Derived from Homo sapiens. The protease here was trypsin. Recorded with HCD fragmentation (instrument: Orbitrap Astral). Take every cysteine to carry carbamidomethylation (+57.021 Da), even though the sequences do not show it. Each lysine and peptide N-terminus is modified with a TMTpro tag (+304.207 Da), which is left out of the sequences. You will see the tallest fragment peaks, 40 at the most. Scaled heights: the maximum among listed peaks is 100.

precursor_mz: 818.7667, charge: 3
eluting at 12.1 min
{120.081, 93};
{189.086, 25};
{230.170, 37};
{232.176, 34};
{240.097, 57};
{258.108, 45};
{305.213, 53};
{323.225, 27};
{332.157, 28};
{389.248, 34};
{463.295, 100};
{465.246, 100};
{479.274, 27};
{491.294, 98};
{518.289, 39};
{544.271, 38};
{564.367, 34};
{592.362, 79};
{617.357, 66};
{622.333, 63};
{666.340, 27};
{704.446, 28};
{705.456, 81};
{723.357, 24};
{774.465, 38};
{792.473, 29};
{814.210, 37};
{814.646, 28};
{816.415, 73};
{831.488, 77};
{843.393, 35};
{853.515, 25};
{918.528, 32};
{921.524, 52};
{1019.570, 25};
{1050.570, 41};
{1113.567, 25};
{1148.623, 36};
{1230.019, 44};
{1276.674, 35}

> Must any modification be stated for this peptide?
Nope.

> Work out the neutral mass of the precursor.
The neutral mass is 2453.278 Da, from (m/z − 1.00728) × 3.

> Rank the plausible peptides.
SSLLSEEQQETSTLVETIR
Confidence: 99%

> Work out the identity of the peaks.
389.248 y3, 518.289 y4, 617.357 y5, 831.488 y7, 918.528 y8, 1019.570 y9, 1148.623 y10, 1276.674 y11, 479.274 b2, 592.362 b3, 705.456 b4, 792.473 b5, 921.524 b6, 1050.570 b7, 774.465 b5-H2O, 564.367 a3, 305.213 intact tag